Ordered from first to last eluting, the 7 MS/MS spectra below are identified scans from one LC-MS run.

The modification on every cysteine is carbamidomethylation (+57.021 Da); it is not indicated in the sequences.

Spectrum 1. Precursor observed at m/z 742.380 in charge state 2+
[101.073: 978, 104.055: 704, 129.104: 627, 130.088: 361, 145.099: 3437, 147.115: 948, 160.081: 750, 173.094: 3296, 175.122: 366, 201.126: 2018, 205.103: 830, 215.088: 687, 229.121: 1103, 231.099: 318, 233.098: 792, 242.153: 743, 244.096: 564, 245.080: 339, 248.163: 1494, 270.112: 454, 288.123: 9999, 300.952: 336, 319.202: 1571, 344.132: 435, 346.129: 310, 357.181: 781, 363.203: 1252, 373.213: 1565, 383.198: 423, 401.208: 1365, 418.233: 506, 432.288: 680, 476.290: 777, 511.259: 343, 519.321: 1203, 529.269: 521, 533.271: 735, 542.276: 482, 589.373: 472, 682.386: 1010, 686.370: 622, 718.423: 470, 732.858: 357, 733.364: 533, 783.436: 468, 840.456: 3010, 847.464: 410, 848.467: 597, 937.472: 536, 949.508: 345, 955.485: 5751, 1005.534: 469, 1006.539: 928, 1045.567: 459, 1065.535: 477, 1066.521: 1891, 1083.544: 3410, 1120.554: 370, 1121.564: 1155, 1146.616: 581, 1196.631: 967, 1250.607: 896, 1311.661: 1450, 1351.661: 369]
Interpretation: TADLQDGTYSLATK
Match probability: 99%
Bonds covered: 12 of 13 | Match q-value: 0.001 | Organism: Carnobacterium maltaromaticum
Fragment matches: 101.073 imm. Q | 129.104 y1-H2O | 130.088 y1-NH3 | 145.099 a2 | 147.115 y1 | 173.094 b2 | 201.126 SL internal | 229.121 DL internal | 242.153 LQ internal | 244.096 QD internal | 248.163 y2 | 270.112 b3-H2O | 288.123 b3 | 319.202 y3 | 357.181 DLQ internal | 373.213 a4 | 383.198 b4-H2O | 401.208 b4 | 432.288 y4 | 511.259 b5-H2O | 519.321 y5 | 529.269 b5 | 533.271 y10-H2O++ | 542.276 y10++ | 682.386 y6 | 733.364 precursor-H2O++ | 783.436 y7 | 840.456 y8 | 937.472 y9-H2O | 955.485 y9 | 1065.535 y10-H2O | 1066.521 y10-NH3 | 1083.544 y10 | 1196.631 y11 | 1311.661 y12

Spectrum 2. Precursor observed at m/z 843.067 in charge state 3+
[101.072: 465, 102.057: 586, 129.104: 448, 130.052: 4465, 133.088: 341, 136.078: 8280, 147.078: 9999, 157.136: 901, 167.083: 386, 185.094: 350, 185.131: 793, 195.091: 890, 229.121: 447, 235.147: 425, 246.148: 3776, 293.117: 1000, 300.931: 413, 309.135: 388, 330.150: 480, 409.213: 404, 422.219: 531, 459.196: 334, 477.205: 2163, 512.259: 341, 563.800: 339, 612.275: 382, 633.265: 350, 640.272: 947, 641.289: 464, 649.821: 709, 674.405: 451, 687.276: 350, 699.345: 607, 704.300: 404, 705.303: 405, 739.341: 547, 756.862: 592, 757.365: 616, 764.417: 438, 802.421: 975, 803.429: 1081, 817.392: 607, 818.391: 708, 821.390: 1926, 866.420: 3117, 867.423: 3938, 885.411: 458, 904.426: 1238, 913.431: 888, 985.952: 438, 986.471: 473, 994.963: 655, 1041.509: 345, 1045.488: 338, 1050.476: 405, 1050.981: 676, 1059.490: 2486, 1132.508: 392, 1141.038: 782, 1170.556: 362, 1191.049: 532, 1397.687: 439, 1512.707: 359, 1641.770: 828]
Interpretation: GHNLKVDYNEQVDEPSYEYVQ isolated at M+1
Match probability: 99%
Bonds covered: 15 of 20 | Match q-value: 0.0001 | Organism: Carnobacterium maltaromaticum
Fragment matches: 101.072 imm. Q | 102.057 imm. E | 130.052 y1-NH3 | 136.078 imm. Y | 147.078 y1 | 167.083 PS-H2O internal | 185.094 PS internal | 195.091 b2 | 229.121 y2-NH3 | 246.148 y2 | 293.117 YE internal | 309.135 b3 | 409.213 y3 | 422.219 b4 | 477.205 EPSY internal | 512.259 b9-H2O++ | 640.272 PSYEY internal | 649.821 b11++ | 699.345 b12++ | 739.341 PSYEYV internal | 756.862 b13++ | 757.365 b13++ M+1 | 764.417 b7 | 821.390 b14++ | 885.411 y7 | 904.426 b16-H2O++ | 913.431 b16++ | 985.952 b17-H2O++ | 994.963 b17++ | 1041.509 b9 | 1050.476 b18-H2O++ | 1050.981 b18-NH3++ | 1059.490 b18++ | 1132.508 b19-NH3++ | 1141.038 b19++ | 1170.556 b10 | 1397.687 b12 | 1512.707 b13 | 1641.770 b14

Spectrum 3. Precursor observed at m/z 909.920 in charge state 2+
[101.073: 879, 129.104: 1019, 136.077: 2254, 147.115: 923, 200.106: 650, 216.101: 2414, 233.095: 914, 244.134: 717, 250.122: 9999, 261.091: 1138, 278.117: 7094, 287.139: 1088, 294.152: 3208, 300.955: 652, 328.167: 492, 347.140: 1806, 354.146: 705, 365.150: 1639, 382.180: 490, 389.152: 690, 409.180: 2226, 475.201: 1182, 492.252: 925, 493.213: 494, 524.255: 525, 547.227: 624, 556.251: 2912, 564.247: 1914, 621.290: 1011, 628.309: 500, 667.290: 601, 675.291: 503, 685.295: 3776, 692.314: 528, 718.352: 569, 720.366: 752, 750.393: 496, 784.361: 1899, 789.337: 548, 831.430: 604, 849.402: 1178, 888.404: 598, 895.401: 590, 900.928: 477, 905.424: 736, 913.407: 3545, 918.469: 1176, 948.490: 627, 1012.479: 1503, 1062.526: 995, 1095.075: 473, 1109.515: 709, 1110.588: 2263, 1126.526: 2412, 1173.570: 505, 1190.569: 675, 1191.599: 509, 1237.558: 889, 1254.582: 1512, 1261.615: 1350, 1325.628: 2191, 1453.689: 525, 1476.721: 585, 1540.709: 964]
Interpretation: NYSQAQNVEVEFDM(+15.99)K isolated at M+1
Match probability: 99%
Bonds covered: 13 of 14 | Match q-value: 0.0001 | Organism: Carnobacterium maltaromaticum
Fragment matches: 101.073 imm. Q | 129.104 y1-H2O | 136.077 imm. Y | 147.115 y1 | 200.106 QA internal | 216.101 SQ internal | 250.122 a2 | 261.091 b2-NH3 | 278.117 b2 | 287.139 SQA internal | 294.152 y2 | 328.167 QAQ internal | 347.140 b3-H2O | 365.150 b3 | 409.180 y3 | 475.201 b4-H2O | 492.252 y4-CH4SO | 493.213 b4 | 547.227 b5-NH3 | 556.251 y4 | 564.247 b5 | 667.290 y5-H2O | 685.295 y5 | 692.314 b6 | 720.366 y6-CH4SO | 784.361 y6 | 888.404 b8-NH3 | 895.401 y7-H2O | 905.424 b8 | 913.407 y7 | 1012.479 y8 | 1062.526 y9-CH4SO | 1126.526 y9 | 1237.558 y10-NH3 | 1254.582 y10 | 1261.615 y11-CH4SO | 1325.628 y11 | 1453.689 y12 | 1476.721 y13-CH4SO | 1540.709 y13

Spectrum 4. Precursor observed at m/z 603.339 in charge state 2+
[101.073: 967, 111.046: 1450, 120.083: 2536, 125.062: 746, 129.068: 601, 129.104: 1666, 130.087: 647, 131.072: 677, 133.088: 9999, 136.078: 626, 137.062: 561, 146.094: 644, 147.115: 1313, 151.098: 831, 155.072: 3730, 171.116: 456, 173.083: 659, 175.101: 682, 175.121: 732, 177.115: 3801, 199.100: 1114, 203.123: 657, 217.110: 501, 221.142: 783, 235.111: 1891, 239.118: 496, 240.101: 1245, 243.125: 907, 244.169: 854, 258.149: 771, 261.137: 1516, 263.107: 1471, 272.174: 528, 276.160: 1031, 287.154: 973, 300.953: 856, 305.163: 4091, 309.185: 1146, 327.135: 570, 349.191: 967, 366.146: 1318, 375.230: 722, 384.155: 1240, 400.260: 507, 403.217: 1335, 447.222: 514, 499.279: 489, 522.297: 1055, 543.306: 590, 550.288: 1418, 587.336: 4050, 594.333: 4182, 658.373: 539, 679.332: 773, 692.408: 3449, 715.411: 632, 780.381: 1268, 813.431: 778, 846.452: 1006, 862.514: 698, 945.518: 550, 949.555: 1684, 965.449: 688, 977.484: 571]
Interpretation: QQSGIGLFVEK
Match probability: 99%
Bonds covered: 7 of 10 | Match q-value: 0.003 | Organism: Carnobacterium maltaromaticum
Fragment matches: 101.073 a1 | 120.083 imm. F | 129.104 y1-H2O | 130.087 y1-NH3 | 147.115 y1 | 239.118 b2-H2O | 240.101 b2-NH3 | 258.149 y2-H2O | 276.160 y2 | 327.135 b3-NH3 | 375.230 y3 | 384.155 b4-NH3 | 522.297 y4 | 594.333 precursor-H2O++ | 692.408 y6 | 813.431 b8-H2O | 862.514 y8 | 949.555 y9

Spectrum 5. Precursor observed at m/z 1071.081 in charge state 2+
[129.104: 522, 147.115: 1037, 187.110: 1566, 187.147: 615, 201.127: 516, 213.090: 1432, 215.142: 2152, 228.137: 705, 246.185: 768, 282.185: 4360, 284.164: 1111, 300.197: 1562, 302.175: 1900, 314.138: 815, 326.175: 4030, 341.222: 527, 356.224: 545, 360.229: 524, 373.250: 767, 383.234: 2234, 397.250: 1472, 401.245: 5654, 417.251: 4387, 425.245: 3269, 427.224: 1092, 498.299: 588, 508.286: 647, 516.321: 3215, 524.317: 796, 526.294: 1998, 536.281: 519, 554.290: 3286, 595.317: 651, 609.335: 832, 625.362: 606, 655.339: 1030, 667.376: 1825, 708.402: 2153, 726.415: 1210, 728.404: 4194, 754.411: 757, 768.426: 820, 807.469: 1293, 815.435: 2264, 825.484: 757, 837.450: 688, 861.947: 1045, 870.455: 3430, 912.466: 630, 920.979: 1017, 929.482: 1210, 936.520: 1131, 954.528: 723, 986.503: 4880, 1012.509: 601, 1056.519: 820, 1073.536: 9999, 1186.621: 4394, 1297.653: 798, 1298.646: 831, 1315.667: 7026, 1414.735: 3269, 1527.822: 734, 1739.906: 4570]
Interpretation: VSITPDLVEISGNSPDVGNVK isolated at M+1
Match probability: 99%
Bonds covered: 18 of 20 | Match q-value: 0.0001 | Organism: Carnobacterium maltaromaticum
Fragment matches: 129.104 y1-H2O | 147.115 y1 | 187.110 b2 | 187.147 IT-CO internal | 201.127 SI internal | 213.090 PD internal | 215.142 IT internal | 246.185 y2 | 282.185 b3-H2O | 284.164 SIT-H2O internal | 300.197 b3 | 302.175 SIT internal | 314.138 TPD internal | 326.175 PDL internal | 360.229 y3 | 373.250 a4 | 383.234 b4-H2O | 401.245 b4 | 417.251 y4 | 425.245 PDLV internal | 427.224 ITPD internal | 498.299 b5 | 516.321 y5 | 554.290 PDLVE internal | 595.317 b6-H2O | 667.376 PDLVEI internal | 708.402 b7-H2O | 726.415 b7 | 728.404 y7 | 807.469 b8-H2O | 815.435 y8 | 825.484 b8 | 861.947 y17-NH3++ | 870.455 y17++ | 912.466 y18-NH3++ | 920.979 y18++ | 929.482 y9 | 936.520 b9-H2O | 954.528 b9 | 986.503 y10 | 1056.519 y11-NH3 | 1073.536 y11 | 1186.621 y12 | 1297.653 y13-H2O | 1298.646 y13-NH3 | 1315.667 y13 | 1414.735 y14 | 1527.822 y15 | 1739.906 y17

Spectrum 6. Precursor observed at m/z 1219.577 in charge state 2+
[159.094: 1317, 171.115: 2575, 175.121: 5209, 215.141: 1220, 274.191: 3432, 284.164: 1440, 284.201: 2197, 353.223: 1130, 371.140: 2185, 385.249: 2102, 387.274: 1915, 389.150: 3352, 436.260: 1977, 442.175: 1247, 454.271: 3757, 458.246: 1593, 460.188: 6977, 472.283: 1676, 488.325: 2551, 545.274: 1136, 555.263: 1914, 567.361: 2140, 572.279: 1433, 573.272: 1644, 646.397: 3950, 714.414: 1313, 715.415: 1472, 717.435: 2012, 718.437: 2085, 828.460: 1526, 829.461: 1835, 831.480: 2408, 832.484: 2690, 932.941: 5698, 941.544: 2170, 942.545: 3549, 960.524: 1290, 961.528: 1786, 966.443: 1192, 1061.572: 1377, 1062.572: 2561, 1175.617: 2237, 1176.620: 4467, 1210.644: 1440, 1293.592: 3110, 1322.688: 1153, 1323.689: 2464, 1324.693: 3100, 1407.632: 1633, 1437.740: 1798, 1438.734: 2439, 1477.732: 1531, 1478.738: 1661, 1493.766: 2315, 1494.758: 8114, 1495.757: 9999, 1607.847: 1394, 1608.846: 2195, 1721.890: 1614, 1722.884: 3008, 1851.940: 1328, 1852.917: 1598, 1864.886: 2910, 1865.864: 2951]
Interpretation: DSWALPGGFVNPTESTNESCLR isolated at M+1
Match probability: 90%
Bonds covered: 7 of 21 | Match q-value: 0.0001 | Organism: Carnobacterium maltaromaticum
Fragment matches: 159.094 imm. W | 175.121 y1 | 371.140 b3-H2O | 389.150 b3 | 442.175 b4-H2O | 458.246 SWAL internal | 460.188 b4 | 555.263 b5-H2O | 573.272 b5 | 932.941 y17++ | 966.443 y8 | 1293.592 y11 | 1407.632 y12 | 1864.886 y17

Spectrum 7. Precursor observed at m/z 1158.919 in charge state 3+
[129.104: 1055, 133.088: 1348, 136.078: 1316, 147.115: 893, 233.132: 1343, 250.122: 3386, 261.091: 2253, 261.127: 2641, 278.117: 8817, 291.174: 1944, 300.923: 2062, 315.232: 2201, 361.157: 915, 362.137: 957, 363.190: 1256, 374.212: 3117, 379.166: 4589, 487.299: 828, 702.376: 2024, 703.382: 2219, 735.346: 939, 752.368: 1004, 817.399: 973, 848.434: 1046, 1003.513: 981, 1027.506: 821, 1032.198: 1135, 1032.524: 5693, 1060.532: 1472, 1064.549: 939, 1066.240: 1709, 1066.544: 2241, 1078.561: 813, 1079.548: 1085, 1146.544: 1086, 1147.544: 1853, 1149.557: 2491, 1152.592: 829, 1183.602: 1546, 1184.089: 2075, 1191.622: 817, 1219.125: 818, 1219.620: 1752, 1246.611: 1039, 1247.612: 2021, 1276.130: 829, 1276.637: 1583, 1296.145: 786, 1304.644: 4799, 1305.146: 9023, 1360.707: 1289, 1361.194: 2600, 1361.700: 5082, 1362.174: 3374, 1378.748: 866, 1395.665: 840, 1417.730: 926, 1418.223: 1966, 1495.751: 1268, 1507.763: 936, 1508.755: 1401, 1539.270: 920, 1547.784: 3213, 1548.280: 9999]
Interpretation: NYTPYLIGNAGSQSLTHFLAMEGMGESLTNKK isolated at M+2
Match probability: 85%
Bonds covered: 12 of 31 | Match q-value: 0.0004 | Organism: Carnobacterium maltaromaticum
Fragment matches: 129.104 y1-H2O | 136.078 imm. Y | 147.115 y1 | 250.122 a2 | 261.091 b2-NH3 | 278.117 b2 | 361.157 b3-H2O | 362.137 b3-NH3 | 374.212 PYL internal | 379.166 b3 | 487.299 PYLI internal | 735.346 b6-NH3 | 752.368 b6 | 848.434 b7-NH3 | 1032.198 y29+++ | 1032.524 y29+++ M+1 | 1064.549 y10 | 1066.544 b20-NH3++ | 1147.544 b11-NH3 | 1183.602 y22++ | 1219.125 y23++ | 1219.620 y23++ M+1 | 1276.130 y24++ | 1276.637 y24++ M+1 | 1296.145 y25-NH3++ | 1304.644 y25++ | 1305.146 y25++ M+1 | 1361.194 y26++ | 1361.700 y26++ M+1 | 1395.665 y13 | 1417.730 y27++ | 1418.223 y27++ M+1 | 1508.755 y14 | 1539.270 y29-NH3++ | 1547.784 y29++ | 1548.280 y29++ M+1

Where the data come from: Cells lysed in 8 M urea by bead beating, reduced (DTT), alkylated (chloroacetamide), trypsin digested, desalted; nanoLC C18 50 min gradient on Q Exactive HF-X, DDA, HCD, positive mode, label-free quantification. Sample conditions: material: bacterial cells; medium: meat simulation medium; time: exponential growth phase. Digestion was done with trypsin. Fragmentation by HCD; spectra measured on Q Exactive HF-X.